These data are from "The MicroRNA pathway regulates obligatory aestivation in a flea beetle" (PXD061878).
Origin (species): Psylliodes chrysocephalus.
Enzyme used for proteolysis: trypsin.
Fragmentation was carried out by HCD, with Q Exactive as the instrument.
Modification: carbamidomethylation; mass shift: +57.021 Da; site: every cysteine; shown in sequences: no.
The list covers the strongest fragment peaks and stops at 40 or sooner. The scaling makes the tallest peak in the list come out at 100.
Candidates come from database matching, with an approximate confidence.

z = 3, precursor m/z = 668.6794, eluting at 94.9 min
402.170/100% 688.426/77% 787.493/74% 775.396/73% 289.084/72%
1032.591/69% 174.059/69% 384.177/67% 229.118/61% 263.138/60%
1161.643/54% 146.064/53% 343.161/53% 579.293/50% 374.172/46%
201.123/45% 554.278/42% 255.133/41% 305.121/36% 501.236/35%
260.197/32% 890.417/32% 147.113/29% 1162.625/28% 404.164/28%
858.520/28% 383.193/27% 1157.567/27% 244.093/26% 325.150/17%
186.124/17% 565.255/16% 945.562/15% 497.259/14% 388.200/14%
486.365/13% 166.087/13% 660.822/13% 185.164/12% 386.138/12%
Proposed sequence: (ac)-MDLVENVESSAVSDLILK
Est. probability: 99%
Modifications: acetylation on the N-terminus | Formula: C86H146N20O32S | Calculated mass: 2003.0133 Da | Cleavages seen: 13 of 17 | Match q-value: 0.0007 | Protein match: Gamma-tubulin complex component (PSYICH_LOCUS13767, A0A9P0D8K7) | Residues: 1-18 | Neutral mass: 2003.016 Da
Fragment ions: {"a_1": 146.064, "y_1": 147.113, "b_1": 174.059, "internal-DL-CO": 201.123, "internal-DL": 229.118, "internal-EN": 244.093, "y_2": 260.197, "b_2": 289.084, "internal-VEN-H2O": 325.150, "internal-VEN": 343.161, "a_3": 374.172, "b_3": 402.170, "y_4": 486.365, "b_4": 501.236, "y_6": 688.426, "y_7": 787.493, "y_8": 858.520, "y_9": 945.562, "y_10": 1032.591, "y_11": 1161.643}